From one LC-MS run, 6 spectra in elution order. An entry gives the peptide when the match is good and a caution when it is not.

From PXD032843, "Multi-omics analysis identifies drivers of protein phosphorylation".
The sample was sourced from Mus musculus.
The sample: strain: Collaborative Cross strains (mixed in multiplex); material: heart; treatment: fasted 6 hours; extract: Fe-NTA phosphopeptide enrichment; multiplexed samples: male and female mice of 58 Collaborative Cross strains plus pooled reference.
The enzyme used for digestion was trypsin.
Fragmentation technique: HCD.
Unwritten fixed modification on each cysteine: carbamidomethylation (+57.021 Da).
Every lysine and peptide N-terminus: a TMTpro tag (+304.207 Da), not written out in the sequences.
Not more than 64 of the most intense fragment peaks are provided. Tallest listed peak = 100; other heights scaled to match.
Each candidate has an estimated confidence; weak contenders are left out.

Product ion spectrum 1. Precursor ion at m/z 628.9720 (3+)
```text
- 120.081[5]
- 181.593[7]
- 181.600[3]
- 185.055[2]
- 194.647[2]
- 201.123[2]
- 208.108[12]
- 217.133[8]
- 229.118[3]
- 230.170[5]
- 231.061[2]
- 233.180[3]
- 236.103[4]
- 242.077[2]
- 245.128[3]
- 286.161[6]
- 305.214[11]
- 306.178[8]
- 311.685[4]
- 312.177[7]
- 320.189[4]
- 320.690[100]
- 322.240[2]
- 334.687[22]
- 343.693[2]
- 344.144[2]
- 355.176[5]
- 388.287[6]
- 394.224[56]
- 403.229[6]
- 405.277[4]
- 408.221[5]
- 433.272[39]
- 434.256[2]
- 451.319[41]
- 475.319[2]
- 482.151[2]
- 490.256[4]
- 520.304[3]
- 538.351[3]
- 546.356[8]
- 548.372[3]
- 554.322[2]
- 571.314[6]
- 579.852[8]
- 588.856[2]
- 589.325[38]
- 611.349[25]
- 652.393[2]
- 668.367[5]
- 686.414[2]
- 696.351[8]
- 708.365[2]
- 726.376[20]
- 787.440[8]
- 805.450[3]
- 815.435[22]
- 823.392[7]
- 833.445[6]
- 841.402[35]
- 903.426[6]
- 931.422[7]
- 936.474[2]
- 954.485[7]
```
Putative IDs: {"QSS(+79.97)PFLDDCK": "very strong, 99%"}
Ions assigned:
451.319 → y1
611.349 → y2
306.178 → y2(2+)
726.376 → y3
841.402 → y4
954.485 → y5
433.272 → b1
520.304 → b2
931.422 → b5
708.365 → y3-18
355.176 → y3-17(2+)
823.392 → y4-18
936.474 → y5-18
589.325 → b3-98
833.445 → b5-98
405.277 → a1
903.426 → a5
344.144 → internal LDD
120.081 → immonium F
305.214 → intact tag

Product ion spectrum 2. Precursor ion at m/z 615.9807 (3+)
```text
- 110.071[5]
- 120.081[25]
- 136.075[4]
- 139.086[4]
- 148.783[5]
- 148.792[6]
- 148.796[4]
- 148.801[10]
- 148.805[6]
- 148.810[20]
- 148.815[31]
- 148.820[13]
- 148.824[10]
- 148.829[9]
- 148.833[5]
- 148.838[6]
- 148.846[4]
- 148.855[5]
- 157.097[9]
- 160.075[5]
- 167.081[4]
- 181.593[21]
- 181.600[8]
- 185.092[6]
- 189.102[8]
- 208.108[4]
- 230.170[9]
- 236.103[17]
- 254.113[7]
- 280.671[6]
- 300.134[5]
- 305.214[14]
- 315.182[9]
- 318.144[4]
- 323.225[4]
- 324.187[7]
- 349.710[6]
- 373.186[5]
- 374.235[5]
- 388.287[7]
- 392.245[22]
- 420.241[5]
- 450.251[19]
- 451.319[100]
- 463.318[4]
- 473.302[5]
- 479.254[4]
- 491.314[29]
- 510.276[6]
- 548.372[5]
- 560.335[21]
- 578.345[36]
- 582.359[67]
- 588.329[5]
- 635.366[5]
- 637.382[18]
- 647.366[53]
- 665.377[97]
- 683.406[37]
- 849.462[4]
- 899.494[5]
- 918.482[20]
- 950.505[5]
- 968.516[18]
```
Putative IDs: {"SVSSPSS(+79.97)FTMK": "strong, 95%"}
Ions assigned:
451.319 → y1
582.359 → y2
683.406 → y3
392.245 → b1
491.314 → b2
578.345 → b3
665.377 → b4
849.462 → b6
899.494 → y5-98
450.251 → y5-98(2+)
473.302 → b2-18
560.335 → b3-18
647.366 → b4-18
918.482 → b7-98
463.318 → a2
637.382 → a4
157.097 → internal SP-28
167.081 → internal SP-18
185.092 → internal SP
120.081 → immonium F
305.214 → intact tag

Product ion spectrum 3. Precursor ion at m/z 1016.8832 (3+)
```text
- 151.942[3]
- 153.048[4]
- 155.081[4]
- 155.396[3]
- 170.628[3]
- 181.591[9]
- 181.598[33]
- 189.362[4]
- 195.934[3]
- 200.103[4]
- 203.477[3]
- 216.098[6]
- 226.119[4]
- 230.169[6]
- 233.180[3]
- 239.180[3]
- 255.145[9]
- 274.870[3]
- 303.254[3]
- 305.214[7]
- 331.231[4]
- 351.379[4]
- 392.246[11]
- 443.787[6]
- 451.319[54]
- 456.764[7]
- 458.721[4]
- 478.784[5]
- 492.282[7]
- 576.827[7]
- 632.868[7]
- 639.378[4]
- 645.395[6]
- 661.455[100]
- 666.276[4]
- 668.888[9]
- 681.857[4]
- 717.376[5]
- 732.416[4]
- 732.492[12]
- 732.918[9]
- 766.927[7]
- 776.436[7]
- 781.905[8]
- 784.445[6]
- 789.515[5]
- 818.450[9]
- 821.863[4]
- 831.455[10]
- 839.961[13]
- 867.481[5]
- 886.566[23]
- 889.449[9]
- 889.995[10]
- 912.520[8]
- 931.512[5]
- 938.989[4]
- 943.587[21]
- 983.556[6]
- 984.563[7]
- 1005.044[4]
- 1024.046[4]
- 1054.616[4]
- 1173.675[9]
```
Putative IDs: {"SPRPTS(+79.97)APAIAQSQVTEGPGAPIK": "moderate, 75%", "SPRPT(+79.97)SAPAIAQSQVTEGPGAPIK": "very weak, 25%"}
The peaks do not settle the modification site.
Ions assigned (best match):
451.319 → y1
661.455 → y3
331.231 → y3(2+)
732.492 → y4
789.515 → y5
886.566 → y6
443.787 → y6(2+)
943.587 → y7
1173.675 → y9
984.563 → y17(2+)
392.246 → b1
645.395 → b3
681.857 → b10(2+)
717.376 → b11(2+)
1054.616 → y8-18
912.520 → b6-98
456.764 → b6-98(2+)
983.556 → b7-98
492.282 → b7-98(2+)
632.868 → b10-98(2+)
732.416 → b12-98(2+)
839.961 → b14-98(2+)
155.081 → internal GP
200.103 → internal AQ
216.098 → internal QS
226.119 → internal PGA
305.214 → intact tag

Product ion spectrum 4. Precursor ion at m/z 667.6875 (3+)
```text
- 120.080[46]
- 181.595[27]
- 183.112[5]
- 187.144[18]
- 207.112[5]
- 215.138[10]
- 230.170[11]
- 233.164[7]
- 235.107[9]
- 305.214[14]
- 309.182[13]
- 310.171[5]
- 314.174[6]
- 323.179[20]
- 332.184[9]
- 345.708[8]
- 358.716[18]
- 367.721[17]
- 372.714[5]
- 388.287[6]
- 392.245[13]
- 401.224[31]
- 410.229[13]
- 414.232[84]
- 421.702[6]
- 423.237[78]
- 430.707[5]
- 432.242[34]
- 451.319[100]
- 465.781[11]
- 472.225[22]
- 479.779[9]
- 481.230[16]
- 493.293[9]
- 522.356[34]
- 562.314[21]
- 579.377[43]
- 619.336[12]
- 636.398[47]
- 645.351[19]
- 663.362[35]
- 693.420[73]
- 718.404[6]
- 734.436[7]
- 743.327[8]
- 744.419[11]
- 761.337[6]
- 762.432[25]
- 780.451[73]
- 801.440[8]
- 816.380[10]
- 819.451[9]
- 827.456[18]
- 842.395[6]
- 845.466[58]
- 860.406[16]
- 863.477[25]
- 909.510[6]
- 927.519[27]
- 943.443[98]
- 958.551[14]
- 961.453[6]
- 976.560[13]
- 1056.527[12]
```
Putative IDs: {"STS(+79.97)TVTLFSGGGAK": "strong, 95%"}
Ions assigned:
451.319 → y1
522.356 → y2
579.377 → y3
636.398 → y4
693.420 → y5
780.451 → y6
927.519 → y7
392.245 → b1
493.293 → b2
761.337 → b4
860.406 → b5
961.453 → b6
909.510 → y7-18
562.314 → b3-98
663.362 → b4-98
743.327 → b4-18
762.432 → b5-98
842.395 → b5-18
863.477 → b6-98
943.443 → b6-18
976.560 → b7-98
1056.527 → b7-18
187.144 → internal TL-28
207.112 → internal FS-28
215.138 → internal TL
235.107 → internal FS
120.080 → immonium F
305.214 → intact tag

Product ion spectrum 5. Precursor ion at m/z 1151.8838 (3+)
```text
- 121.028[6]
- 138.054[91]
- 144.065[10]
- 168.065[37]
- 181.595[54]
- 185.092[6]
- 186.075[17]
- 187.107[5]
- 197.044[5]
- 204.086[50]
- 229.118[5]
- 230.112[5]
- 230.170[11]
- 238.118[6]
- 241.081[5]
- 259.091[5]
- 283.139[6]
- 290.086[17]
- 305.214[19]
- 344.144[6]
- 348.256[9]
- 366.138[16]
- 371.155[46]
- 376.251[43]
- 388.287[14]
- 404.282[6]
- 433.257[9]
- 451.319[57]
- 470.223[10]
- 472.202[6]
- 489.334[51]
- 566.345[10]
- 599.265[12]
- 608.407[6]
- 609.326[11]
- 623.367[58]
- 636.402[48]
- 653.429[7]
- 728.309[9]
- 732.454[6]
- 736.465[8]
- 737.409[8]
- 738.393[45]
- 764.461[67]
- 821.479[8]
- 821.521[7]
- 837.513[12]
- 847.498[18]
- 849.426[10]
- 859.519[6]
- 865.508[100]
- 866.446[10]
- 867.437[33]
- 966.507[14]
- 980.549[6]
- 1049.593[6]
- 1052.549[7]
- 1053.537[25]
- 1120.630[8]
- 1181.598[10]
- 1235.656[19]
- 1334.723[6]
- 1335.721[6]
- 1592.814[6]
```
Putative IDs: {"ALFQTPSADVEEANVS(+79.97)ETGASVENGDK": "weak, 50%", "ALFQTPSADVEEANVSET(+79.97)GASVENGDK": "weak, 40%", "ALFQTPSADVEEANVSETGAS(+79.97)VENGDK": "very weak, 10%"}
The peaks do not settle the modification site.
Ions assigned (best match):
451.319 → y1
566.345 → y2
623.367 → y3
737.409 → y4
866.446 → y5
1052.549 → y7
376.251 → b1
489.334 → b2
636.402 → b3
764.461 → b4
865.508 → b5
1049.593 → b7
1120.630 → b8
1235.656 → b9
1334.723 → b10
1592.814 → b12
849.426 → y5-17
847.498 → b5-18
348.256 → a1
608.407 → a3
736.465 → a4
837.513 → a5
185.092 → internal PS
187.107 → internal SV
229.118 → internal VE
230.112 → internal QT
241.081 → internal EE-18
259.091 → internal EE
344.144 → internal DVE
371.155 → internal PSAD
470.223 → internal PSADV
599.265 → internal PSADVE
305.214 → intact tag
1335.721 → b10+i

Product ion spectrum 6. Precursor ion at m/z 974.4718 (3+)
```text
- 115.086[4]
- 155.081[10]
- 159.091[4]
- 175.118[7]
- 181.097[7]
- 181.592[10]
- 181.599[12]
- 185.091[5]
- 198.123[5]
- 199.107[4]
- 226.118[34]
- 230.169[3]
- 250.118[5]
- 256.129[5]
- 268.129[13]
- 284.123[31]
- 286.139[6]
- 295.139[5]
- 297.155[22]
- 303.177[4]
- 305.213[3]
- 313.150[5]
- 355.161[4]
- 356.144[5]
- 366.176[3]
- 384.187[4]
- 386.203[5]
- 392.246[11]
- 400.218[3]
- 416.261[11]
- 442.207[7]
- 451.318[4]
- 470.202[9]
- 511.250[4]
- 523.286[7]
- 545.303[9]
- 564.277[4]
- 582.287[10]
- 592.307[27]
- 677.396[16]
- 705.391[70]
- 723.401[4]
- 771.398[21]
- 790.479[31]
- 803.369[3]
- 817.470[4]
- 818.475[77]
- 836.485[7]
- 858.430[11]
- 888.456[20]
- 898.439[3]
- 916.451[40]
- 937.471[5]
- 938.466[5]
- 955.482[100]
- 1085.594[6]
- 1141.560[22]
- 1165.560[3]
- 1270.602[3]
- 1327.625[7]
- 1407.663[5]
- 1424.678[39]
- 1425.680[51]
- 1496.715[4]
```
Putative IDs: {"SMS(+79.97)LIPTSPQAPGEWPSPEELGAR": "very strong, 99%"}
Ions assigned:
175.118 → y1
303.177 → y3
416.261 → y4
545.303 → y5
771.398 → y7
386.203 → y7(2+)
858.430 → y8
955.482 → y9
1141.560 → y10
1270.602 → y11
1327.625 → y12
1424.678 → y13
392.246 → b1
523.286 → b2
803.369 → b4
916.451 → b5
937.471 → y9-18
1407.663 → y13-17
592.307 → b3-98
705.391 → b4-98
818.475 → b5-98
898.439 → b5-18
888.456 → a5
155.081 → internal PG
181.097 → internal PT-18
185.091 → internal SP
198.123 → internal PQ-28
199.107 → internal PT
226.118 → internal PQ
268.129 → internal PTS-18
284.123 → internal PGE
286.139 → internal PTS
295.139 → internal SPQ-18
297.155 → internal PQA
313.150 → internal SPQ
355.161 → internal APGE
356.144 → internal PEE
384.187 → internal SPQA
470.202 → internal PGEW
511.250 → internal PTSPQ
582.287 → internal PTSPQA
159.091 → immonium W
305.213 → intact tag
1425.680 → y13+i